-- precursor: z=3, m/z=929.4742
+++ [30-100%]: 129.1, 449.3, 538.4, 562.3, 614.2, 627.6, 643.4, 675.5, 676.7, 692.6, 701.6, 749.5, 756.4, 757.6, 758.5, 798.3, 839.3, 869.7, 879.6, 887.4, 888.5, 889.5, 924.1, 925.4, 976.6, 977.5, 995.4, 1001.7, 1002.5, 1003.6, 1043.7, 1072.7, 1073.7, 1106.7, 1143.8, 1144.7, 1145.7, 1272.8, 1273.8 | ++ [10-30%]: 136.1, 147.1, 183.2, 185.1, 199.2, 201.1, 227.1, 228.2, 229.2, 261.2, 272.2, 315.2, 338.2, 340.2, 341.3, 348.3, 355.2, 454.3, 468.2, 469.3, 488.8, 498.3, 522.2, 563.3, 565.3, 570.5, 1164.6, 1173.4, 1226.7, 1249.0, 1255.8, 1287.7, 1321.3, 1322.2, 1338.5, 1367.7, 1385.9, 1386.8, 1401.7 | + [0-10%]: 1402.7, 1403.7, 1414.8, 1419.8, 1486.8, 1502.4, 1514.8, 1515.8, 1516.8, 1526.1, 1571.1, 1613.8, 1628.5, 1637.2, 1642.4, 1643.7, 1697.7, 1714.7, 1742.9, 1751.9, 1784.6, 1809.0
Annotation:
888.5 → y8
1272.8 → y12
1143.8 → y11
1002.5 → b9
1072.7 → y10
756.4 → b7
675.5 → y6
449.3 → y4
889.5 → y8 isotope
1273.8 → y12 isotope
1001.7 → y9
887.4 → b8
701.6 → b13(2+)
562.3 → y5
643.4 → b6
129.1 → y1-H2O
1073.7 → y10 isotope
1003.6 → b9 isotope
348.3 → y3
1287.7 → b12
1385.9 → y13
183.2 → b2-H2O
1386.8 → y13 isotope
261.2 → y2
338.2 → y6(2+)
201.1 → b2
147.1 → y1
1401.7 → b13
1514.8 → b14
1402.7 → b13 isotope
1515.8 → b14 isotope
1643.7 → b15
1613.8 → y15
1697.7 → b16-NH3
1714.7 → b16
Peptide matches:
- EASRQALMDNGNNLEAALNVLLTSNK | 99%
Chemical formula: C115H196N36O42S; Intensity explained: 46%; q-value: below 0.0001; Protein: Tudor domain-containing protein 3 (TDRD3, Q9H7E2); Protein's organism: Homo sapiens; Order not shown by the fragments: E1-A2, S3-A6, N10-G11, N19-V20

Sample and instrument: The analysed material came from Homo sapiens. Conditions of this sample: strain: HEK293T; material: cells; extract: GFP-Trap immunoprecipitate, on-bead tryptic digest. Digestion was done with trypsin. The measurements used Orbitrap Fusion as the mass spectrometer and HCD for fragmentation. Fragments were measured at unit resolution, so match them within 0.5 m/z.